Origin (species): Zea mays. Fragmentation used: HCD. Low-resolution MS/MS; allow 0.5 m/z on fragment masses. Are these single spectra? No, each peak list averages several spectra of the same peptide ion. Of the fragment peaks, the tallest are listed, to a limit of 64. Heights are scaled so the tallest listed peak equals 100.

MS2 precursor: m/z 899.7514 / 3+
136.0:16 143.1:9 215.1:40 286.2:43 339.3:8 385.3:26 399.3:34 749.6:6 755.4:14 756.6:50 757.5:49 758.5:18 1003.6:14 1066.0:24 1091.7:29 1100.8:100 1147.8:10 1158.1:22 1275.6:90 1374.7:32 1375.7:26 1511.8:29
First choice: VDVALAC[+57.0215]DADGVHVGQSDMPAWEVR - strong
Modified residues: carbamidomethylation on C7
Chemical formula: C114H177N33O39S2
Matched intensity: 81%
Bond coverage: 8 of 24
Matched peaks: b2 (215.1), a3 (286.2), b4 (385.3), y13++ (756.6), y6 (757.5), y6 M+1 (758.5), y8 (1003.6), y20-H2O++ (1091.7), y20++ (1100.8), b22++ or y21-H2O++ (1147.8), y11 (1275.6), y12 (1374.7), y12 M+1 (1375.7), y13 (1511.8)